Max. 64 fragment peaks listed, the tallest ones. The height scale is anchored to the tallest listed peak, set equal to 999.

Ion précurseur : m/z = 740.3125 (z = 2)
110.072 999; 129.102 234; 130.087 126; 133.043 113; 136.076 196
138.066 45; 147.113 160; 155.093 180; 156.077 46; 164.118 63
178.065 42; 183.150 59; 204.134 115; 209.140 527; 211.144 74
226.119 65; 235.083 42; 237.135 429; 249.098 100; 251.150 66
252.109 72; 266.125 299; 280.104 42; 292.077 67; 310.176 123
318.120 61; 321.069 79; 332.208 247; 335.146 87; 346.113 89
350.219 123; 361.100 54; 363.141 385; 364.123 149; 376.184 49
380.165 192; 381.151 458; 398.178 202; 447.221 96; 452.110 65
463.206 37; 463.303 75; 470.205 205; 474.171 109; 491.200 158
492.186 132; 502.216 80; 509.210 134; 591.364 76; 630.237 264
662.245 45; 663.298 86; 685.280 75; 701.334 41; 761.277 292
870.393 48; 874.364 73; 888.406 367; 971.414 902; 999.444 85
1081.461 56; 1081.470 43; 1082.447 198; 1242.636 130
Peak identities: y1 147.113; y2 310.176; y3 470.205; y4 630.237; y5 761.277; y6 874.364; y7 971.414; b3 381.151; b4 509.210; y1-H2O 129.102; y1-NH3 130.087; y8-NH3 1082.447; b3-H2O 363.141; b3-NH3 364.123; b4-H2O 491.200; b4-NH3 492.186; b6-H2O 701.334; int(PI-CO) 183.150; int(PI) 211.144; int(QP) 226.119; int(NH) 252.109; int(HQ) 266.125; int(MC(+57.02)) 292.077; int(C(+57.02)C(+57.02)) 321.069; int(NHQ) 380.165; int(MC(+57.02)C(+57.02)) 452.110; int(PIMC(+57.02)) 502.216; int(PIMC(+57.02)C(+57.02)) 662.245; immonium H 110.072; immonium C(cam) 133.043; immonium Y 136.076
Hits:
1. ENHQPIMC(+57.02)C(+57.02)YK, probability 0.99
Molecular formula: C61H94N18O19S3
Theoretical neutral mass: 1478.6105 Da
Precursor error: -0.0 ppm
Bonds covered: 8 of 10
Source protein: Cytoplasmic phosphatidylinositol transfer protein 1 (LOC118268998, A0A2H1V1D9)
Species: Spodoptera frugiperda

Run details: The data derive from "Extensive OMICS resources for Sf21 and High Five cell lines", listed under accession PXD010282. Species in the dataset: Spodoptera frugiperda and Trichoplusia ni. Experimental condition: strain: Sf21; material: cells; extract: tryptic peptides, high pH reversed-phase prefractionated; method: MaxQuant Andromeda peak list, HCD FTMS. The sample was digested using trypsin. Fragment m/z values are singly charged equivalents where a charge could be assigned, and as recorded otherwise.